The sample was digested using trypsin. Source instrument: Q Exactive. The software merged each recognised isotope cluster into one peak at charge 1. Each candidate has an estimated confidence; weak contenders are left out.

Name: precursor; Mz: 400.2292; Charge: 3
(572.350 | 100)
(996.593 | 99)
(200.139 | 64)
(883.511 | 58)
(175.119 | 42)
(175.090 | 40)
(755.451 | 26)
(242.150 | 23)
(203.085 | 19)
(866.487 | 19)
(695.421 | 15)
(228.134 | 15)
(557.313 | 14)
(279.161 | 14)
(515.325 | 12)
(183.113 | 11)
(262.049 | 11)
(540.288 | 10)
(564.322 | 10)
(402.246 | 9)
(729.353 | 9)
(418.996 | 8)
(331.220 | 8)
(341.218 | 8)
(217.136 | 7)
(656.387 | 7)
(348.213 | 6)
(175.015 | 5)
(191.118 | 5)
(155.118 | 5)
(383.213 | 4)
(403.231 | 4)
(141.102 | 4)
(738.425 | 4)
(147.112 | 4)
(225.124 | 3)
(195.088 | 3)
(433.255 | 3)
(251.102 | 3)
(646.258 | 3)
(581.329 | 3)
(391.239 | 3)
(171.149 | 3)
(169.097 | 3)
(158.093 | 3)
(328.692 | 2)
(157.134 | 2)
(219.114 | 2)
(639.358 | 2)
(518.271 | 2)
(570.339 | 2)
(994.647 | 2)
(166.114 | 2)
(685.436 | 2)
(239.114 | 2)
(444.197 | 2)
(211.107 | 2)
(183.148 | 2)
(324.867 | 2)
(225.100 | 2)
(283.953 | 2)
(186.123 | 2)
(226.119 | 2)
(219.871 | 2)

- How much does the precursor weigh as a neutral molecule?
  1197.666 Da, i.e. (m/z − 1.00728) × 3.

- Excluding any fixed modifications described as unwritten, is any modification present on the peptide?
  Modifications to report: none.

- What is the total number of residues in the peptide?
  10 amino acid residues.

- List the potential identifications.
  - AMLQVVPERR, 99%

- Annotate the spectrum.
  y8: 996.593
int QV-CO: 200.139
y7: 883.511
y1: 175.119
a2: 175.090
y6: 755.451
int LQ: 242.150
b2: 203.085
y7-NH3: 866.487
int QV: 228.134
y4: 557.313
y4++: 279.161
y4-NH3: 540.288
y9++: 564.322
y2: 331.220
int LQV: 341.218
y5: 656.387
y6-NH3: 738.425
y7-H2O++: 433.255
y1-NH3: 158.093
y5++: 328.692
y5-NH3: 639.358
y2++: 166.114

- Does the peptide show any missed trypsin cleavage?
  The peptide has 1, after R9.

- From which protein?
  Maternal embryonic leucine zipper kinase (pig-1, U4PR86), residues 244 to 253.

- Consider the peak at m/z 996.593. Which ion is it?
  m/z 996.593 represents y8, namely the last 8 residues (LQVVPERR), charge 1+.